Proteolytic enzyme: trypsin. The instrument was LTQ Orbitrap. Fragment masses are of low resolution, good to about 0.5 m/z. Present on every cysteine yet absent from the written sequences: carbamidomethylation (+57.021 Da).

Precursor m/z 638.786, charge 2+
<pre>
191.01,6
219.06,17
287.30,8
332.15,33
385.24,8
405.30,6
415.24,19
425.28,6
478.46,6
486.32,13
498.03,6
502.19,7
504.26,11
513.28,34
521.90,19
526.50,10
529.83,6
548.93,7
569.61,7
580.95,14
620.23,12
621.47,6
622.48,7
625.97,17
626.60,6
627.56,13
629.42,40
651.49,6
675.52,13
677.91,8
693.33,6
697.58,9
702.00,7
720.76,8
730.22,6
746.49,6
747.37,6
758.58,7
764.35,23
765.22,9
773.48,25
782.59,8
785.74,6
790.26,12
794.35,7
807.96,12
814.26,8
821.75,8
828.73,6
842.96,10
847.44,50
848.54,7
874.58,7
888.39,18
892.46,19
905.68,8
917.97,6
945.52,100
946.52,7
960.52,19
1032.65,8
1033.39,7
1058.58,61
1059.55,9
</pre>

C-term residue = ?
The residue is lysine (K).

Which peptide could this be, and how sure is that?
M[+15.9949]ALGDFLGAS[+79.9663]AK
Assignment confidence: 99%

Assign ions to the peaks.
y9 945.52
y10 1058.58
y9-H3PO4 847.44
parent-H2O^2 629.42
y5 513.28
b3 332.15
y7 773.48
b7 764.35
y10-H3PO4 960.52
y5-H3PO4 415.24
b9 892.46
y8 888.39
b2 219.06
y7-H3PO4 675.52
b5-H2O 486.32
y8-H3PO4 790.26
b5 504.26
b7+i 765.22
y3-H3PO4 287.30
b11-H3PO4 1032.65
y3 385.24
b9-H2O 874.58
y9+i 946.52
y9-H3PO4+i 848.54
b6 651.49
y10^2 529.83
a2 191.01
b7-H2O 746.49

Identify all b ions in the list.
b2, b3, b5, b6, b7 and b9.

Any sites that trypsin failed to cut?
Count: 0.

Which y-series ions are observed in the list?
y3, y5, y7, y8, y9 and y10.

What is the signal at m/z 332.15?
The peak at m/z 332.15 belongs to b3, i.e. the first 3 residues (MAL), charge 1+.